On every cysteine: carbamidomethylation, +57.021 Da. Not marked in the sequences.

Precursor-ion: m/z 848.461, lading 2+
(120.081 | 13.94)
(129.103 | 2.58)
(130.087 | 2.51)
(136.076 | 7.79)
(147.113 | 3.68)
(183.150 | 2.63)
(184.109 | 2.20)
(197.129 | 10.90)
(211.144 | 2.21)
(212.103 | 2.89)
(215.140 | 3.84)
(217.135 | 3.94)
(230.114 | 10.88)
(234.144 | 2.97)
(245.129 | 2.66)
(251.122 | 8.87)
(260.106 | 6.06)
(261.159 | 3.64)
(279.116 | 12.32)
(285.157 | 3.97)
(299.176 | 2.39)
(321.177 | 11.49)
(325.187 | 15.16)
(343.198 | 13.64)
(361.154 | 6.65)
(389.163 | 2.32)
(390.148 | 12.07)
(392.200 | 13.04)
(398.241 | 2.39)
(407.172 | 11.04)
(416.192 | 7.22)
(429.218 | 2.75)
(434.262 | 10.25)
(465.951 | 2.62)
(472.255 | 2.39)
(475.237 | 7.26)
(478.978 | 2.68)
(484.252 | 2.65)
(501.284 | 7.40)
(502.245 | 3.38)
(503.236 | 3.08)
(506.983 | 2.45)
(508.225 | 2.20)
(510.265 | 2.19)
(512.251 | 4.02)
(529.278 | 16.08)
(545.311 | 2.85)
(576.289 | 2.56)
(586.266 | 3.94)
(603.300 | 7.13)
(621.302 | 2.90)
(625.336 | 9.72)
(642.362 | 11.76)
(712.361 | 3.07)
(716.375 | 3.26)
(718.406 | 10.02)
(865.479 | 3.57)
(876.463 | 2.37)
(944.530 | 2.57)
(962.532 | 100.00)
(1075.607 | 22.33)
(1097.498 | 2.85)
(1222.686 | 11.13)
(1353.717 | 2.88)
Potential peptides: {"LTQMFLPFGNIISSK": "very high, 99%"}
Theoretical neutral mass: 1694.9066 Da | Intensity explained: 80% | Precursor neutral mass: 1694.907 Da | Order taken from the database: L1-T2, G9-I11
Peaks accounted for: 962.532 y9+, 1075.607 y10+, 529.278 PFGNI internal, 325.187 b3-H2O+, 120.081 immonium F, 343.198 b3+, 392.200 MFL internal, 279.116 MF internal, 642.362 PFGNII internal, 321.177 y3+, 1222.686 y11+, 407.172 QMF internal, 197.129 b2-H2O+, 230.114 TQ internal, 434.262 y4+, 718.406 y7+, 251.122 MF-CO internal, 416.192 PFGN internal, 603.300 b5-H2O+, 361.154 TQM internal, 260.106 QM internal, 285.157 GNI internal, 217.135 PF-CO internal, 215.140 b2+, 147.113 y1+, 261.159 FL internal, 865.479 y8+, 716.375 b6-H2O+, 234.144 y2+, 621.302 b5+, 212.103 TQ-H2O internal, 1353.717 y12+, 245.129 PF internal, 183.150 LP-CO internal, 129.103 y1-H2O+, 944.530 y9-H2O+, 130.087 y1-NH3+, 398.241 GNII internal, 211.144 LP internal, 508.225 TQMF internal

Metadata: Sample species: Homo sapiens. Fragmentation was done with HCD.